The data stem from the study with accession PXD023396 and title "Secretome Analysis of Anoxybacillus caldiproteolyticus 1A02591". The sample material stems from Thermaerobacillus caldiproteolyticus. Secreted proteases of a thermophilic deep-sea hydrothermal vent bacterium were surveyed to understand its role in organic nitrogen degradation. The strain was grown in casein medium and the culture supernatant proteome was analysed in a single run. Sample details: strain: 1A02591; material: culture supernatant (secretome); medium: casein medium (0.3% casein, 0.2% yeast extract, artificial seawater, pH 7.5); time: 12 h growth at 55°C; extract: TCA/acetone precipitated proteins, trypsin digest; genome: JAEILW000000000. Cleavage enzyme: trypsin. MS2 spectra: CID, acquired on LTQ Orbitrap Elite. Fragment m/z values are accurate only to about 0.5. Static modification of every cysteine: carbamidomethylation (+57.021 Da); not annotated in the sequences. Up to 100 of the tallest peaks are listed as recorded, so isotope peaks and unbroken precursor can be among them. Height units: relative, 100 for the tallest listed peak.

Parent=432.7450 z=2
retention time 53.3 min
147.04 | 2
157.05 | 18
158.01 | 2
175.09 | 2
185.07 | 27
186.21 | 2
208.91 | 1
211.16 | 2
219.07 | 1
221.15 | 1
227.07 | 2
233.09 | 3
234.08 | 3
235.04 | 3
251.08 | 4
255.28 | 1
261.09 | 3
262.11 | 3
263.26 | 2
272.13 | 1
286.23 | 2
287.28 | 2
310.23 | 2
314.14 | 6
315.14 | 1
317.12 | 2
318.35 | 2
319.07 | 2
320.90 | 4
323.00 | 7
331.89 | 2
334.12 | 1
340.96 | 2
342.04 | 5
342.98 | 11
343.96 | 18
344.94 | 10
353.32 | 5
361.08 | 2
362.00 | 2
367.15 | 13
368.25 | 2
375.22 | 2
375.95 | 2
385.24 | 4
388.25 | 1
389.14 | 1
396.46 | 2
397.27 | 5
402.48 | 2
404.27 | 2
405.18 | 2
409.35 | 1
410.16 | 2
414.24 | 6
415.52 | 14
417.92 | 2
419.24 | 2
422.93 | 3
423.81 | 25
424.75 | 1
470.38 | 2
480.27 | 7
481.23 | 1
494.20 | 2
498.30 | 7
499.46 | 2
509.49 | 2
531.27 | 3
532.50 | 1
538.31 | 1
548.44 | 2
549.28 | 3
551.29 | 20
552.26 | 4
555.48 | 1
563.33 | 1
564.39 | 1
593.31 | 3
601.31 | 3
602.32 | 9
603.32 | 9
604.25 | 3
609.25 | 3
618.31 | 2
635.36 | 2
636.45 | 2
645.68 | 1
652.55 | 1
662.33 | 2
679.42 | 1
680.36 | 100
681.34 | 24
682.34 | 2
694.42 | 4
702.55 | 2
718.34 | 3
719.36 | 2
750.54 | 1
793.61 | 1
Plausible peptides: {"ALEALGYK": "confident"}
Elemental formula: C40H65N9O12
Calculated mass: 863.4753 Da
Mass error: +0.2 ppm
Intensity explained: 51%
Backbone bonds with an ion: 6 of 7
Precursor neutral mass: 863.475 Da
Fragment annotation: 147.04 y1; 310.23 y2; 367.15 y3; 551.29 y5; 680.36 y6; 185.07 b2; 314.14 b3; 385.24 b4; 498.30 b5; 718.34 b7; 662.33 y6-H2O; 157.05 a2; 423.81 precursor-H2O^2; 368.25 y3 isotope; 499.46 b5 isotope; 552.26 y5 isotope; 681.34 y6 isotope